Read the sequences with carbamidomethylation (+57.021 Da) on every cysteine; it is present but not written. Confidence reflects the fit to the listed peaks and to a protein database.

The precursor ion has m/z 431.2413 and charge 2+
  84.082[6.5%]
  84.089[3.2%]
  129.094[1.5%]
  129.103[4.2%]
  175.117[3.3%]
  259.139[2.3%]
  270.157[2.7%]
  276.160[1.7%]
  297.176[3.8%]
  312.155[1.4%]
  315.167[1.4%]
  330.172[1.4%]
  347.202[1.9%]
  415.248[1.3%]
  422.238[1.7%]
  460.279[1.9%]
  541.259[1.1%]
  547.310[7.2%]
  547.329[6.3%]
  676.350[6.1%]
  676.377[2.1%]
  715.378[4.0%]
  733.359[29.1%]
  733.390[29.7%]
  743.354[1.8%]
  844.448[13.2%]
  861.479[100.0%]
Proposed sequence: KGESLATR
Match confidence: firm
PTMs: none | Molecular formula: C35H64N12O13 | Calculated monoisotopic mass: 860.4716 Da | Measured neutral mass: 860.468 Da | Order not shown by the fragments: none
Matched peaks:
mz,ion
84.082,imm. K-NH3
175.117,y1
259.139,y2-NH3
276.160,y2
315.167,b3
330.172,y3-NH3
347.202,y3
422.238,p-H2O^2
460.279,y4
547.329,y5
676.350,y6
715.378,y7-H2O
733.390,y7
861.479,p

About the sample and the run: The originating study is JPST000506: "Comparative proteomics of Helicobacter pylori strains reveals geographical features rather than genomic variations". The sample: organism: Helicobacter pylori. The protease here was trypsin.